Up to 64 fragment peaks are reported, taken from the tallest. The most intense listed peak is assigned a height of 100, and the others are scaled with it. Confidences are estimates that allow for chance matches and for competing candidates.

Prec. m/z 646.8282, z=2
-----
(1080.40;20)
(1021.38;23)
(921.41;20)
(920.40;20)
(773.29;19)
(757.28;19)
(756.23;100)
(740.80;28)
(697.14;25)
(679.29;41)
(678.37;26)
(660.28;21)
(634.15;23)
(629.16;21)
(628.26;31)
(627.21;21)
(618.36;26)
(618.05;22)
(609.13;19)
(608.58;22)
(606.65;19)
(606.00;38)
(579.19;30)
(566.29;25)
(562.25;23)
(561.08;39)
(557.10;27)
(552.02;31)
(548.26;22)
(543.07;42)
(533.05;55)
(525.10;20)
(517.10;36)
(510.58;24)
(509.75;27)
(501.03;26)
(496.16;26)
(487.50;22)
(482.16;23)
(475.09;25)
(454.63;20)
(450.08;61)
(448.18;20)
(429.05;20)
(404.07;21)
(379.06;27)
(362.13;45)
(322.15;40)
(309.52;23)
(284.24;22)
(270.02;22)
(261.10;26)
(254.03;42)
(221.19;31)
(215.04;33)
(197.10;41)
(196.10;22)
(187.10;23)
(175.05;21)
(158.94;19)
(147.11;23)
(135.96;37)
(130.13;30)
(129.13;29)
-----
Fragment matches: y1+ 147.11 | y2+ 261.10 | y3+ 362.13 | y5+ 548.26 | y7+ 773.29 | y8+ 920.40 | y9+ 1021.38 | y11++ 618.36 | b2+ 158.94 | y1-H2O+ 129.13 | y1-NH3+ 130.13 | b3-H2O+ 254.03
Best match: GTLTFQPGETNK
ID confidence: 99%
PTMs: none
Elemental formula: C56H89N15O20
Calculated monoisotopic mass: 1291.6408 Da
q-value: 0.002
Protein match: Na-Ca exchanger/integrin-beta4 (Tery_0657, Q118H8)
Neutral mass: 1291.642 Da
Residues the ladder does not order: Q6-P7, G8-E9

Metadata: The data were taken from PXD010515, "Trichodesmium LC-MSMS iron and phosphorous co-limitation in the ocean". The sample was obtained from Trichodesmium erythraeum IMS101. Conditions of this sample: strain: IMS101. Digestion of the proteins employed trypsin. Instrument = Orbitrap Fusion. MS2 resolution: low (0.5 m/z tolerance).